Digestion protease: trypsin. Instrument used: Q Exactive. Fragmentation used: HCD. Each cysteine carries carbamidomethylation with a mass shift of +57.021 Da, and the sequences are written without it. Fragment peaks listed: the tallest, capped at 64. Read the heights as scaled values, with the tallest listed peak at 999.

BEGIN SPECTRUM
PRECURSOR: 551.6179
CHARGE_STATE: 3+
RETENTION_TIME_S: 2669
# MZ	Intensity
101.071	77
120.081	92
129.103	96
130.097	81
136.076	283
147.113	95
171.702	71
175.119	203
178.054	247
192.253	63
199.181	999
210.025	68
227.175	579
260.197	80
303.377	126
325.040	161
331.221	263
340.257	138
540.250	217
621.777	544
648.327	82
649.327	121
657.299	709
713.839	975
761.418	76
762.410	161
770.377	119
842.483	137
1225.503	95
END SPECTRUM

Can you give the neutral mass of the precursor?
In daltons, 1651.832, from (m/z − 1.00728) × 3.

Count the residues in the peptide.
Residue count: 14.

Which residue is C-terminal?
Arginine, i.e. R.

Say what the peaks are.
- 175.119: y1 +R
- 331.221: y2 +R
- 540.250: y9^2
- 621.777: y10^2 +Y
- 657.299: y11^2 +A
- 713.839: y12^2 +L
- 770.377: y13^2 +L
- 227.175: b2 +LL
- 340.257: b3 +L
- 1225.503: y10-NH3
- 199.181: a2
- 101.071: imm(Q)
- 120.081: imm(F)
- 136.076: imm(Y)

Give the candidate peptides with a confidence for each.
#1 LLLAYGGQEFDDRR (0.99)

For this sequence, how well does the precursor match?
The calculated m/z is 551.6179, so the error is 0.0 ppm.

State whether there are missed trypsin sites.
The missed-cleavage count is 1, with no cut after R13.

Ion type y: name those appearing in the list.
y1, y2, y9, y10, y11, y12 and y13.